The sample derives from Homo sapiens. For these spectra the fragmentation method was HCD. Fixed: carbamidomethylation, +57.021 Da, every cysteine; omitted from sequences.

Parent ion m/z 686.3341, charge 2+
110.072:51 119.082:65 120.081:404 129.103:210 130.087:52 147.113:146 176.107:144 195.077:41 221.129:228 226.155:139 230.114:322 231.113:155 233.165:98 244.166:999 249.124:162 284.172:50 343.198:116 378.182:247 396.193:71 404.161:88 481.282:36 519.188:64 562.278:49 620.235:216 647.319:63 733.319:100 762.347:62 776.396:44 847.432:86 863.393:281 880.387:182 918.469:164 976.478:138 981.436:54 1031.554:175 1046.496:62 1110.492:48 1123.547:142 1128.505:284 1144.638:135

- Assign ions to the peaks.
  147.113 y1 +K, 244.166 y2 +P, 647.319 y5 +CKD, 762.347 y6 +D, 863.393 y7 +T, 976.478 y8 +I, 1123.547 y9 +F, 562.278 y9(2+), 249.124 b2 +FT, 396.193 b3 +F, 1128.505 b9, 129.103 y1-18, 130.087 y1-17, 226.155 y2-18, 231.113 b2-18, 378.182 b3-18, 1110.492 b9-18, 221.129 a2, 404.161 internal-DCK, 519.188 internal-DCKD, 120.081 imm(F)

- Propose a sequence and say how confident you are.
  FTFITDCKDPK
Assignment confidence: 0.99

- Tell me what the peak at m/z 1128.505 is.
  The peak at m/z 1128.505 comes from b9, that is, the first 9 residues (FTFITDCKD), charge 1+.

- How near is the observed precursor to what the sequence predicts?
  The expected m/z is 686.3343, making the error -0.3 ppm.

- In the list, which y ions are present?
  y1, y2, y5, y6, y7, y8 and y9.